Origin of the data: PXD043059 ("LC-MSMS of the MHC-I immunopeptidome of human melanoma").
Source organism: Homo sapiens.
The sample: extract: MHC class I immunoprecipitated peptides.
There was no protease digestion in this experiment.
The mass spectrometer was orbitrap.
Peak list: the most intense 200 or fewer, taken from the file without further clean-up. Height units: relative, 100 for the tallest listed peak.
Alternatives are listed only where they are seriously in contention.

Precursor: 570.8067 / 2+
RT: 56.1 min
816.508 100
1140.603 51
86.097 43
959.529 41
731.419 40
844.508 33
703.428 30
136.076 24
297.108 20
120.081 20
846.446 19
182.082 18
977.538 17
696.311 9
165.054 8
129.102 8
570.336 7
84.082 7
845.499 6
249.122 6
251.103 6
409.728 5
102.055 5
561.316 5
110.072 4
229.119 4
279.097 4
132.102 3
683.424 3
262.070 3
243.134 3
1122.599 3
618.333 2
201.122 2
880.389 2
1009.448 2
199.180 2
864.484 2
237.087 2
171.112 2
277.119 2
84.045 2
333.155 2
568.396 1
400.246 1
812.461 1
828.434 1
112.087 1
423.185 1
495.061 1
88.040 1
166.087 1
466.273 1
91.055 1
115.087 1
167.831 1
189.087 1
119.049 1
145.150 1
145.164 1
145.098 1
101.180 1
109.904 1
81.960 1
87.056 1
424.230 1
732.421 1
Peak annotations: 182.08 y1; 297.11 y2; 864.48 y7; 277.12 b2; 561.32 b4; 618.33 b5; 731.42 b6; 844.51 b7; 959.53 b8; 279.10 y2-H2O; 249.12 a2; 703.43 a6; 816.51 a7; 1140.60 p; 171.11 int(GL); 201.12 int(ID-CO); 229.12 int(ID); 84.05 imm. E-H2O; 84.08 imm. K-NH3; 86.10 imm. L/I; 88.04 imm. D; 102.06 imm. E; 112.09 imm. R-NH3; 120.08 imm. F; 136.08 imm. Y; 732.42 b6 iso1
Best hit: FERKGLIDY
P(correct): 0.99
Modifications: none
Formula: C53H81N13O15
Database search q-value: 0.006
Stretches of unproven order: F1-E2, R3-K4